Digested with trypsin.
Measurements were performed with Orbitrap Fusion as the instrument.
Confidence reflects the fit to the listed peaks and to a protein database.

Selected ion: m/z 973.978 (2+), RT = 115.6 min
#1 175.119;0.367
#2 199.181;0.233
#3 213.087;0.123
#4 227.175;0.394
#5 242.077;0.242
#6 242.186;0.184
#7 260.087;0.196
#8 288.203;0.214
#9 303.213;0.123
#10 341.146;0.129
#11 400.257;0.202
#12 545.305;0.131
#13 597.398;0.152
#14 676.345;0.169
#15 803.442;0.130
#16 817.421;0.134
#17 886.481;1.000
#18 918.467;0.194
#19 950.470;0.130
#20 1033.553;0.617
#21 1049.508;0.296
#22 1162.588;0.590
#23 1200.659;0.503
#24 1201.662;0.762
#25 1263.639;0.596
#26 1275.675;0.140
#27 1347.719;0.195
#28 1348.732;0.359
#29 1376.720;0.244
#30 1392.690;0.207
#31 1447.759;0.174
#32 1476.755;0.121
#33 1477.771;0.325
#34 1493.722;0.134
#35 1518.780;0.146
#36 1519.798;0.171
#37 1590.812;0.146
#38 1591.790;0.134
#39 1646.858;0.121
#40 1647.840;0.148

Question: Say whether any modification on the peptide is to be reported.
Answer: Modifications to report: none.

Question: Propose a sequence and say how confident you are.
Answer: LADGPTETEFPIMQELR, probability 0.99

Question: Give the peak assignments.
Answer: {"y7": 886.481, "y8": 1033.553, "y10": 1263.639, "y9": 1162.588, "y1": 175.119, "y2": 288.203, "y11": 1392.690, "y5": 676.345, "y12": 1493.722, "y4": 545.305, "int(ADGP)": 341.146}

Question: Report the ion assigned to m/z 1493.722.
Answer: The ion at m/z 1493.722 is y12, corresponding to the last 12 residues (TETEFPIMQELR), charge 1+.

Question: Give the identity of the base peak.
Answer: Peak at m/z 886.481, assigned y7: the last 7 residues (PIMQELR), charge 1+.